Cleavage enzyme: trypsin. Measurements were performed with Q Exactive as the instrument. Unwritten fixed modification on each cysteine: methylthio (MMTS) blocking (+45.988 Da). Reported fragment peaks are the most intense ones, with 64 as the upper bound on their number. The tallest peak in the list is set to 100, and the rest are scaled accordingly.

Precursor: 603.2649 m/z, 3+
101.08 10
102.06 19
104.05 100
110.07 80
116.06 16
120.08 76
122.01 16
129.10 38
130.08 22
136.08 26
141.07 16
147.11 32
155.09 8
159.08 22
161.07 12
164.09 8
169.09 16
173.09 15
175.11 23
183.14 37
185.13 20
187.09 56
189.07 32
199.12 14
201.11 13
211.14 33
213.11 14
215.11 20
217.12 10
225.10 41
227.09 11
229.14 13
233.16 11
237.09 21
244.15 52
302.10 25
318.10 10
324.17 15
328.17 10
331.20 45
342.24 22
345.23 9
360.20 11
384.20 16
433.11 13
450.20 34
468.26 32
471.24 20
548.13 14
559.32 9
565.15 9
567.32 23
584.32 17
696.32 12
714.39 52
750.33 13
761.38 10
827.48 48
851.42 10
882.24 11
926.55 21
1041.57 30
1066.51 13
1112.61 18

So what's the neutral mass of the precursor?
Taking the proton mass 1.00728 off the m/z and then multiplying by 3 gives 1806.773 Da.

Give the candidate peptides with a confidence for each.
MGEDCNADVLFVHSPK
Est. probability: 0.99
Alternatives: none in contention

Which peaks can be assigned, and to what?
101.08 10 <?>
102.06 19 <immonium E>
104.05 100 <immonium M>
110.07 80 <immonium H>
116.06 16 <?>
120.08 76 <immonium F>
122.01 16 <?>
129.10 38 <?>
130.08 22 <?>
136.08 26 <?>
141.07 16 <?>
147.11 32 <?>
155.09 8 <?>
159.08 22 <?>
161.07 12 <a2>
164.09 8 <?>
169.09 16 <?>
173.09 15 <?>
175.11 23 <?>
183.14 37 <?>
185.13 20 <?>
187.09 56 <?>
189.07 32 <b2>
199.12 14 <?>
201.11 13 <?>
211.14 33 <?>
213.11 14 <?>
215.11 20 <?>
217.12 10 <?>
225.10 41 <?>
227.09 11 <?>
229.14 13 <?>
233.16 11 <?>
237.09 21 <?>
244.15 52 <?>
302.10 25 <int(GED)>
318.10 10 <?>
324.17 15 <?>
328.17 10 <?>
331.20 45 <y3>
342.24 22 <?>
345.23 9 <?>
360.20 11 <?>
384.20 16 <int(FVH)>
433.11 13 <?>
450.20 34 <?>
468.26 32 <y4>
471.24 20 <int(FVHS)>
548.13 14 <?>
559.32 9 <?>
565.15 9 <?>
567.32 23 <y5>
584.32 17 <?>
696.32 12 <?>
714.39 52 <y6>
750.33 13 <?>
761.38 10 <?>
827.48 48 <y7>
851.42 10 <?>
882.24 11 <b8>
926.55 21 <y8>
1041.57 30 <y9>
1066.51 13 <?>
1112.61 18 <y10>

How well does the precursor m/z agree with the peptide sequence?
From the calculated m/z, 603.2652, an error of -0.6 ppm follows.

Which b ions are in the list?
b2 and b8.

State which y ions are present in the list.
y3, y4, y5, y6, y7, y8, y9 and y10.